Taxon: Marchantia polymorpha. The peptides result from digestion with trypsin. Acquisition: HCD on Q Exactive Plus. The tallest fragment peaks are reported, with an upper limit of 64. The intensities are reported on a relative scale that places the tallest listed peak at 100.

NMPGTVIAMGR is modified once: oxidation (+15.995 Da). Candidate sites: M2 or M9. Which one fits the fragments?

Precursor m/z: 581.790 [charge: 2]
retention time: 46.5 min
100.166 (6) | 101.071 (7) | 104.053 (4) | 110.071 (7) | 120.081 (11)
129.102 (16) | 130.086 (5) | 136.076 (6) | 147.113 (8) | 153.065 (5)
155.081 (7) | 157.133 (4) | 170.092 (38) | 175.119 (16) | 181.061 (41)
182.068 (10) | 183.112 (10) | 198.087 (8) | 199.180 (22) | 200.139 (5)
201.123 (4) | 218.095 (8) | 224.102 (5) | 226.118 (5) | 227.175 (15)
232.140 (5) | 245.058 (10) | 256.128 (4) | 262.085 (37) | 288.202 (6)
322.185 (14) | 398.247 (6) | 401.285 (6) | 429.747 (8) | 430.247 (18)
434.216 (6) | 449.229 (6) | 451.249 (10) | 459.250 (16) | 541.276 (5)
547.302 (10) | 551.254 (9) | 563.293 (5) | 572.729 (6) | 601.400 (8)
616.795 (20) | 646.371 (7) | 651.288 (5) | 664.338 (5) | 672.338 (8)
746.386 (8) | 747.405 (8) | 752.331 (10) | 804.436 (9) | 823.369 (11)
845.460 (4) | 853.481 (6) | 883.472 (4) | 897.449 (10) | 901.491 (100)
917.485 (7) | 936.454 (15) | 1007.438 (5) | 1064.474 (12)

The modification sits at M2, so the peptide is NM[Oxidation]PGTVIAMGR. b2+ at 262.085, y5+ at 547.302 and y9+ at 901.491 will fit M2 but will not fit M9.

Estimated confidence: 99%
Fragment assignments: 104.053 -> Imm-M; 175.119 -> y1+; 198.087 -> b2-CH4SO+; 232.140 -> y2+; 245.058 -> b2-NH3+; 256.128 -> internal PGT; 262.085 -> b2+; 434.216 -> y4+; 451.249 -> y9++; 547.302 -> y5+; 646.371 -> y6+; 804.436 -> y8+; 883.472 -> y9-H2O+; 901.491 -> y9+